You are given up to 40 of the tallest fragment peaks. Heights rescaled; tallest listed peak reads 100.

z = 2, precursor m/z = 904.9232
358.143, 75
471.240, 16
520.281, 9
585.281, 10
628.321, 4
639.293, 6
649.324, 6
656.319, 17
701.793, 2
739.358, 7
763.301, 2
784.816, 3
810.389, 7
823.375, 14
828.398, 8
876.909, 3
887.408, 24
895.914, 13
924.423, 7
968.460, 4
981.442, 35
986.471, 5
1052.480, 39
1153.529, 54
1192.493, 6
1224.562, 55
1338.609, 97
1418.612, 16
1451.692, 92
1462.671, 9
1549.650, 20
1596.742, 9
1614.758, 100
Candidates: {"GHYLNATAGTC(+71.04)EEMIK": "45%", "GHYLNATAGTC(+71.04)EEMLK": "45%"}
Observed mass: 1807.832 Da
Ion assignments, assuming the first:
ion	m/z
y4	520.281
y5	649.324
y6	823.375
y7	924.423
y8	981.442
y9	1052.480
y10	1153.529
y11	1224.562
y12	1338.609
y13	1451.692
y14	1614.758
b4	471.240
b5	585.281
b6	656.319
b8	828.398
b10	986.471
b13	1418.612
b14	1549.650
y14-H2O	1596.742
b6-NH3	639.293
b7-H2O	739.358
b8-H2O	810.389
b10-H2O	968.460
a6	628.321
parent-H2O²⁺	895.914

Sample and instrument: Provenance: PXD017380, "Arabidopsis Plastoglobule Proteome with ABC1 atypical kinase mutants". The specimen is from Arabidopsis thaliana. Conditions of this sample: strain: Col-0; time: 2.5 weeks growth; medium: soil, 16 hour photoperiod. Protein digestion was performed with trypsin. The spectra were recorded on Q Exactive.